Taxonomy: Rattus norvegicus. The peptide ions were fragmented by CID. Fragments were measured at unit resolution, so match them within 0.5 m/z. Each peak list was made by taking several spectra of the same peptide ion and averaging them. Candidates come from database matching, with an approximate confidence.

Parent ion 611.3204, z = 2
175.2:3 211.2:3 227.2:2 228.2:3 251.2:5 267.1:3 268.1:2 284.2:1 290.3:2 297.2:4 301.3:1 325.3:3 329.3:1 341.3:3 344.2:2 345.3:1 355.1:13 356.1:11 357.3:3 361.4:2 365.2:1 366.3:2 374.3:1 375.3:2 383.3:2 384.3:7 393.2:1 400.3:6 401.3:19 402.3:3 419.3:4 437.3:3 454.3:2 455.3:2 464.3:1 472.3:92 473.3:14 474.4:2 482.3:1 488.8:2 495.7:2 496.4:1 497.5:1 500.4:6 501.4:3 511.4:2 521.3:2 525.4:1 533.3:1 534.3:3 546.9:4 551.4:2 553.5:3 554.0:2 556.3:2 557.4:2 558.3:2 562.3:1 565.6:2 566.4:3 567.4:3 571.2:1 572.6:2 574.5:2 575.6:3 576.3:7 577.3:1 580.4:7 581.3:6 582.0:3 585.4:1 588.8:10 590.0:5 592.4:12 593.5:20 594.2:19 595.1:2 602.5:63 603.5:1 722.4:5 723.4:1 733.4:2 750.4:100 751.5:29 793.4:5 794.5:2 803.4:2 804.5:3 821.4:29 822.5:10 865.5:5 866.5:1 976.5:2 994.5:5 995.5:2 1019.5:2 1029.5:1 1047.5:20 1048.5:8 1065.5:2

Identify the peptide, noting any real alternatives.
1. AREDHLVPER [very strong]

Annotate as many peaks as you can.
mz,ion
175.2,y(1)
211.2,b(2)-NH3
228.2,b(2)
383.3,y(3)-H2O
401.3,y(3)
402.3,y(3) M+1
455.3,b(4)-NH3
472.3,b(4)
473.3,b(4) M+1
500.4,y(4)
501.4,y(4) M+1
592.4,b(5)-NH3
602.5,precursor-H2O++
722.4,b(6)
723.4,b(6) M+1
750.4,y(6)
751.5,y(6) M+1
793.4,a(7)
804.5,b(7)-NH3
821.4,b(7)
822.5,b(7) M+1
865.5,y(7)
866.5,y(7) M+1
976.5,y(8)-H2O
994.5,y(8)
995.5,y(8) M+1
1019.5,a(9)
1047.5,b(9)
1048.5,b(9) M+1

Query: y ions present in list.
y1, y3, y4, y6, y7 and y8.

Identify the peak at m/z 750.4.
Ion: y(6). m/z: 750.4. Corresponds to the last 6 residues (HLVPER), charge 1+.

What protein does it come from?
Inter-alpha-trypsin inhibitor heavy chain H3 (Itih3, Q63416), residues 376 to 385.